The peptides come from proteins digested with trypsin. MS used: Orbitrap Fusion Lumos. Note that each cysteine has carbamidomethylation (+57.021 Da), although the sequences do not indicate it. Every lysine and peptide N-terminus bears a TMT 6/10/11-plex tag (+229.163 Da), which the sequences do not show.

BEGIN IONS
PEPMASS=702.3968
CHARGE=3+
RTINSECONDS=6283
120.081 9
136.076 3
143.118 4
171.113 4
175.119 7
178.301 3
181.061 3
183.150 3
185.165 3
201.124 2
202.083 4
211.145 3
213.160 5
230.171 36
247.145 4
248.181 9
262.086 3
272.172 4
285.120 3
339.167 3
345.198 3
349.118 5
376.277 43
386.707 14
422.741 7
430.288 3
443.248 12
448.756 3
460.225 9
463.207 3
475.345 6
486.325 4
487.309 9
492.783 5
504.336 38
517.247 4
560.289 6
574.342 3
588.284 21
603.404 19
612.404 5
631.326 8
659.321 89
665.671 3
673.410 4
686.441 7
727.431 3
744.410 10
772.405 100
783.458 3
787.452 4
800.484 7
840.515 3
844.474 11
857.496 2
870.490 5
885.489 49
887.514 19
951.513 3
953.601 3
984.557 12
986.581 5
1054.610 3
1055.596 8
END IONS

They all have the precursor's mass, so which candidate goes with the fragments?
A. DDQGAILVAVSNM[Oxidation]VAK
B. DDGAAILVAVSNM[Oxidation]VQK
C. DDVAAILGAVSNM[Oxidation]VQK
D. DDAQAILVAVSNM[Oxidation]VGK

Answer B: DDGAAILVAVSNM[Oxidation]VQK.

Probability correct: 99%
Annotation:
- int VA-CO, 143.118
- int VA, 171.113
- int LV-CO, 185.165
- int SN, 202.083
- int LV, 213.160
- tag ion, 230.171
- int NM[Oxidation], 262.086
- b1, 345.198
- int SNM[Oxidation], 349.118
- y1, 376.277
- b2, 460.225
- y2-H2O, 486.325
- y2-NH3, 487.309
- y2, 504.336
- b3, 517.247
- a4, 560.289
- b4, 588.284
- y3, 603.404
- a5, 631.326
- b5, 659.321
- y4-CH4SO, 686.441
- a6, 744.410
- b6, 772.405
- y5-CH4SO, 800.484
- a7, 857.496
- b7, 885.489
- y6-CH4SO, 887.514
- y6, 951.513
- b8, 984.557
- y7-CH4SO, 986.581
- b9, 1055.596